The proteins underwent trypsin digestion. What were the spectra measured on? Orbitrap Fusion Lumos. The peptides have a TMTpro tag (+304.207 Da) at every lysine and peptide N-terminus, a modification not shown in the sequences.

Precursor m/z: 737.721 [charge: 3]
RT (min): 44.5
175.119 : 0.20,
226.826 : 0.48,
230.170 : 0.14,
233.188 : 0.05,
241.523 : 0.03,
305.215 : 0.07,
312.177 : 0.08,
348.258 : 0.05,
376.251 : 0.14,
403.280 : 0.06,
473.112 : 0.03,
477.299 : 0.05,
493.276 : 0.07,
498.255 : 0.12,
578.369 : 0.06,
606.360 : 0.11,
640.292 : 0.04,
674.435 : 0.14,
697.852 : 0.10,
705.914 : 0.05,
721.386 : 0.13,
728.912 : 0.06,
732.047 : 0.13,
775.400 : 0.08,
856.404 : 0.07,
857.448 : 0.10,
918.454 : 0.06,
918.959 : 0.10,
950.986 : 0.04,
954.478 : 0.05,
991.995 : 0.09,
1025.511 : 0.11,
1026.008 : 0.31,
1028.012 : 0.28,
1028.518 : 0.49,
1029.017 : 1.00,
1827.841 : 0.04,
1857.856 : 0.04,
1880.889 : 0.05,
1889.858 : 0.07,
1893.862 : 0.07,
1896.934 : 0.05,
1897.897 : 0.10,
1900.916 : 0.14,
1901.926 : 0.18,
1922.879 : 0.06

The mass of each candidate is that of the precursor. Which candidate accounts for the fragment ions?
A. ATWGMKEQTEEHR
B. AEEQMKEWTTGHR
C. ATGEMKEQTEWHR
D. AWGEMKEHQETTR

ATGEMKEQTEWHR, choice C. Matched b and y fragment ions: 5 for A, 4 for B, 8 for C and 3 for D.

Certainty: high, 99%
Assigned peaks:
| m/z | ion |
|---|---|
| 175.119 | y1 |
| 312.177 | y2 |
| 498.255 | y3 |
| 856.404 | y6 |
| 918.454 | y12(2+) |
| 376.251 | b1 |
| 477.299 | b2 |
| 857.448 | b10(2+) |
| 348.258 | a1 |
| 732.047 | prec-NH3(3+) |
| 305.215 | whole tag |
| 918.959 | y12(2+) iso1 |